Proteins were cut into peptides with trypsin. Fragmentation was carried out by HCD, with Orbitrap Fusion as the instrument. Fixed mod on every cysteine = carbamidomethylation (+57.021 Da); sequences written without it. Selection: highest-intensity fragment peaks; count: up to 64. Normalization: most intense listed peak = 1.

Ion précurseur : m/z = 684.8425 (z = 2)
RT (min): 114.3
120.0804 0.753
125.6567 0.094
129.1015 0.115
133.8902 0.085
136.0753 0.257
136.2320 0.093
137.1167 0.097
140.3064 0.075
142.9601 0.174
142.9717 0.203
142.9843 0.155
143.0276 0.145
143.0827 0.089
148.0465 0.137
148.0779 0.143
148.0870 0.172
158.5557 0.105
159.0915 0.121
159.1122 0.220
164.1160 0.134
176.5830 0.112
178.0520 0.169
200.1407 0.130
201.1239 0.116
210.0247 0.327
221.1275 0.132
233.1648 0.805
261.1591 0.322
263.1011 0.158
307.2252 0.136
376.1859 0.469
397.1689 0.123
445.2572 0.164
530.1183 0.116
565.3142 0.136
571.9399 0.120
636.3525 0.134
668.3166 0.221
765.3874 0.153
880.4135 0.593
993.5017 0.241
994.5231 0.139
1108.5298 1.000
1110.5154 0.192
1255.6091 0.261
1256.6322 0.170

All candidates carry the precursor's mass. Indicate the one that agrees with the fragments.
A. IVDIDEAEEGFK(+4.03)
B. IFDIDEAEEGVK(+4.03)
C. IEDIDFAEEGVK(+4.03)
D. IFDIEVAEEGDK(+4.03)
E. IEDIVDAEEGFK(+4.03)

IFDIDEAEEGVK(+4.03), choice B.

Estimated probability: 0.99
Peaks accounted for: {"120.0804": "F immonium", "233.1648": "a2+", "261.1591": "b2+", "263.1011": "internal FD", "307.2252": "y3+", "376.1859": "b3+", "565.3142": "y5+", "636.3525": "y6+", "765.3874": "y7+", "880.4135": "y8+", "993.5017": "y9+", "1108.5298": "y10+", "1255.6091": "y11+"}